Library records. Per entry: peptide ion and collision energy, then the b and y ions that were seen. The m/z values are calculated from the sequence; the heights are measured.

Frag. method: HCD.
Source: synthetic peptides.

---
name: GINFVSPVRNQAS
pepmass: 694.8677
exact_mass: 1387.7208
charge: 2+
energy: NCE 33
mz: [106.050, 171.113, 177.087, 285.156, 386.209, 432.224, 531.293, 575.290, 618.325, 666.357, 674.358, 771.411, 858.443, 957.511, 970.547, 1104.580, 1218.623]
h: [2, 19, 2, 58, 3, 17, 4, 8, 2, 4, 2, 47, 100, 43, 2, 14, 5]
assignment: ["y1", "b2", "y2", "b3", "y7++", "b4", "b5", "y5", "b6", "y12++", "y6", "y7", "y8", "y9", "b9", "y10", "y11"]

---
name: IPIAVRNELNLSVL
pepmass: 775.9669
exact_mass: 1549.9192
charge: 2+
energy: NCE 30
mz: [132.102, 211.144, 231.170, 318.202, 324.228, 395.265, 431.286, 447.264, 494.334, 503.806, 560.827, 617.369, 650.435, 660.885, 710.420, 893.520, 1006.604, 1057.600, 1120.647, 1156.668, 1227.706, 1233.731, 1320.763, 1340.790, 1437.842]
h: [3, 29, 22, 3, 9, 9, 2, 10, 2, 11, 100, 30, 4, 23, 2, 16, 20, 4, 35, 3, 9, 16, 21, 6, 3]
assignment: ["y1", "b2", "y2", "y3", "b3", "b4", "y4", "b8++", "b5", "b9++", "b10++", "b11++", "b6", "b12++", "b13++", "b8", "b9", "y9", "b10", "y10", "y11", "b11", "b12", "y12", "y13"]

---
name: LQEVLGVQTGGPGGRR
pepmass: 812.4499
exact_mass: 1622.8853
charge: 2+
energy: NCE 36
mz: [175.119, 242.150, 331.220, 371.193, 470.261, 521.281, 577.823, 627.357, 656.359, 691.879, 755.908, 757.406, 885.465, 1041.555, 1154.639]
h: [46, 100, 4, 99, 36, 16, 21, 42, 16, 18, 19, 15, 30, 22, 10]
assignment: ["y1", "b2", "y2", "b3", "b4", "y11++", "y12++", "y13++", "y7", "y14++", "y15++", "y8", "y9", "y11", "y12"]

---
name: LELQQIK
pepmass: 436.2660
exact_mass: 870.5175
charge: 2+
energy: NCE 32
mz: [147.113, 243.134, 260.197, 315.203, 388.255, 484.277, 516.314, 629.398, 758.441]
h: [12, 49, 12, 2, 18, 4, 22, 100, 65]
assignment: ["y1", "b2", "y2", "y5++", "y3", "b4", "y4", "y5", "y6"]